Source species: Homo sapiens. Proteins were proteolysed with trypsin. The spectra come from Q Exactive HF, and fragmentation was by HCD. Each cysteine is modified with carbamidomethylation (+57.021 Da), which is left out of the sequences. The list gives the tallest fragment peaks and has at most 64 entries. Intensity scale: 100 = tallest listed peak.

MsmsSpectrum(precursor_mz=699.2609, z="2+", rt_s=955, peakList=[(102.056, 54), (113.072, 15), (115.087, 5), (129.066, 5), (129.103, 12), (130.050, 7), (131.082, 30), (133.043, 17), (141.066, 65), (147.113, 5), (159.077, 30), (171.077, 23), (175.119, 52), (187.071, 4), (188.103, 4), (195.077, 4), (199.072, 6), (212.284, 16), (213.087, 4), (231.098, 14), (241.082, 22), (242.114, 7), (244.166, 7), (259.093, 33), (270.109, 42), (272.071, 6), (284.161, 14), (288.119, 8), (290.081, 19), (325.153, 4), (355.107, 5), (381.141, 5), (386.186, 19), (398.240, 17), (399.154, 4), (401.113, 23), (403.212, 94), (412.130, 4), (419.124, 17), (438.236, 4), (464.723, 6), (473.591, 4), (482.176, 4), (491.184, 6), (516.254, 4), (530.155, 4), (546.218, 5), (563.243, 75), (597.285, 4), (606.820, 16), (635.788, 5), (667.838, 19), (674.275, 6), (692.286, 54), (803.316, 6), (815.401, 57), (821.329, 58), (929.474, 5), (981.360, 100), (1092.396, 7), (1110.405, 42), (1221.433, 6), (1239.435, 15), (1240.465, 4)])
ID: GTEECEECPMR (firm)
Formula: C52H84N16O23S3
Monoisotopic mass: 1396.5057 Da
Bond coverage: 8 of 10
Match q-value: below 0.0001
Interpreted peaks: {"102.06": "imm E", "131.08": "a2", "133.04": "imm C(cam)", "141.07": "b2-H2O", "159.08": "b2", "175.12": "y1", "213.09": "int(TE-H2O)", "231.10": "int(TE)", "241.08": "int(EE-H2O)", "259.09": "int(EE)", "270.11": "b3-H2O", "272.07": "int(EC-H2O)", "288.12": "b3", "290.08": "int(EC)", "386.19": "y3-NH3", "399.15": "b4-H2O", "401.11": "int(EEC-H2O)", "403.21": "y3", "419.12": "int(EEC)", "482.18": "y7-H2O++", "491.18": "y7++", "546.22": "y4-NH3", "563.24": "y4", "674.28": "y5-H2O", "692.29": "y5", "803.32": "y6-H2O", "821.33": "y6", "981.36": "y7", "1092.40": "y8-H2O", "1110.41": "y8", "1221.43": "y9-H2O", "1239.44": "y9"}